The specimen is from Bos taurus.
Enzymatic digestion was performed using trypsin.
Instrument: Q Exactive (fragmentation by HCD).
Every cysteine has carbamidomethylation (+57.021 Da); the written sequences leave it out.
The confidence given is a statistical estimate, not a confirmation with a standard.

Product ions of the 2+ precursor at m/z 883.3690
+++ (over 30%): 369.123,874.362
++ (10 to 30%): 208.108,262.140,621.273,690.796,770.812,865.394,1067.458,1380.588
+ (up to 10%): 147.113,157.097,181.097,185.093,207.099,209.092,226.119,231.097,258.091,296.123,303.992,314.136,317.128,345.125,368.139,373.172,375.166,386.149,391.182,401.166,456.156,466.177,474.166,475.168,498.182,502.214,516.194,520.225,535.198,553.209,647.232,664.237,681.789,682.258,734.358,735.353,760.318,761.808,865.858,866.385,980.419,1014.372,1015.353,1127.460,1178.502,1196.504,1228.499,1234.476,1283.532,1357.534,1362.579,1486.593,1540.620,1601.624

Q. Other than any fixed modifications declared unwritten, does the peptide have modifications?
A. No reportable modification.

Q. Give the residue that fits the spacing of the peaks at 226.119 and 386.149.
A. The gap amounts to 160.030; the matching residue is cysteine (C) with carbamidomethylation at residue mass 160.031.

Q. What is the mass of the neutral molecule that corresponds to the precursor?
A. Mass (neutral) 1764.723 Da, computed as (m/z − 1.00728) × 2.

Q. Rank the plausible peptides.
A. QPCPSESDMITEEDK
Certainty: 99%

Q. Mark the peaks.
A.
147.113  y_1
157.097  internal PS-CO
185.093  internal PS
208.108  b_2-H2O
209.092  b_2-NH3
226.119  b_2
231.097  internal TE
258.091  internal PC
262.140  y_2
296.123  internal PSE-H2O
314.136  internal PSE
345.125  internal CPS
368.139  b_3-H2O
369.123  b_3-NH3
373.172  y_3-H2O
386.149  b_3
391.182  y_3
401.166  internal PSES
466.177  b_4-NH3
474.166  internal CPSE
475.168  internal TEED
502.214  y_4-H2O
516.194  internal PSESD
520.225  y_4
553.209  b_5-NH3
621.273  y_5
647.232  internal PSESDM
681.789  y_12-H2O^2
690.796  y_12^2
734.358  y_6
761.808  y_13-H2O^2
770.812  y_13^2
865.394  y_7
874.362  p-H2O^2
980.419  y_8
1014.372  b_9-H2O
1015.353  b_9-NH3
1067.458  y_9
1127.460  b_10-H2O
1196.504  y_10
1228.499  b_11-H2O
1283.532  y_11
1357.534  b_12-H2O
1362.579  y_12-H2O
1380.588  y_12
1486.593  b_13-H2O
1540.620  y_13
1601.624  b_14-H2O

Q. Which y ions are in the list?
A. y1, y2, y3, y4, y5, y6, y7, y8, y9, y10, y11, y12 and y13.

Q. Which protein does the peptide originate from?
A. PC4 and SFRS1-interacting protein (PSIP1, Q8MJG1), residues 202 to 216.

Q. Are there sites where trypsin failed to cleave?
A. Zero missed sites.

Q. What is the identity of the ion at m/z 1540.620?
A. The annotation at m/z 1540.620 is y_13, which stands for the last 13 residues (CPSESDMITEEDK), charge 1+.